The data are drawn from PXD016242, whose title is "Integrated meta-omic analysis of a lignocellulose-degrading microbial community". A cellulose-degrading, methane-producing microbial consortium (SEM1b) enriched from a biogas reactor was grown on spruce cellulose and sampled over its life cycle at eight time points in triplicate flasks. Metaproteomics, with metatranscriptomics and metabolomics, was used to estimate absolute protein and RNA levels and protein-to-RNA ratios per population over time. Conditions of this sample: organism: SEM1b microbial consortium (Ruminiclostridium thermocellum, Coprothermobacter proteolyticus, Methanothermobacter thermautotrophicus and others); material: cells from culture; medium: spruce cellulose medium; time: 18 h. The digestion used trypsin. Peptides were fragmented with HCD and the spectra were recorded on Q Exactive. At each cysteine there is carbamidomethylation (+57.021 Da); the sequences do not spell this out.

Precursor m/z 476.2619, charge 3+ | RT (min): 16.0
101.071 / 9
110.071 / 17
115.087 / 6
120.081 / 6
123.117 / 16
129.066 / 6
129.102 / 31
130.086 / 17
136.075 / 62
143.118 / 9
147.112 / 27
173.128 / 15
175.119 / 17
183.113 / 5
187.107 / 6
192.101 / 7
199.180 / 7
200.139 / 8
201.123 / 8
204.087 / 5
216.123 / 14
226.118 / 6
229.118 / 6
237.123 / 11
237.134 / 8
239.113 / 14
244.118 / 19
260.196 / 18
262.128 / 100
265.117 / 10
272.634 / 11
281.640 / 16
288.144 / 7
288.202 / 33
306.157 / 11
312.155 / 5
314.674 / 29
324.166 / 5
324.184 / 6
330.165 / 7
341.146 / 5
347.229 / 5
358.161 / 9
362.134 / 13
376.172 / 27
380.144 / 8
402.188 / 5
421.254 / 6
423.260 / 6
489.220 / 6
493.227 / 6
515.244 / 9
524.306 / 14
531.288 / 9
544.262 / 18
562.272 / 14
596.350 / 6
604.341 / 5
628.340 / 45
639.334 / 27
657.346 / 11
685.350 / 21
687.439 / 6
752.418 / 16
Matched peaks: 147.11 y1; 260.20 y2; 423.26 y3; 524.31 y4; 639.33 y5; 752.42 y6; 239.11 b2; 376.17 b3; 562.27 b5; 281.64 b5++; 129.10 y1-H2O; 130.09 y1-NH3; 358.16 b3-H2O; 229.12 b4-H2O++; 544.26 b5-H2O; 272.63 b5-H2O++; 657.35 b6-H2O; 306.16 int. HVS-H2O; 312.16 int. LDT-H2O; 324.17 int. HVS; 330.17 int. LDT; 362.13 int. DTY-H2O; 380.14 int. DTY; 493.23 int. LDTY; 110.07 imm. H; 136.08 imm. Y
Best match: THHVSILDTYIK
Estimated confidence: 99%
Monoisotopic mass: 1425.7616 Da | Share of listed intensity explained: 45% | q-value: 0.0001 | Source protein: 3-phosphoshikimate 1-carboxyvinyltransferase (aroA, A3DGD9) | Residues: 157-168 | Organism: Acetivibrio thermocellus | Precursor neutral mass: 1425.764 Da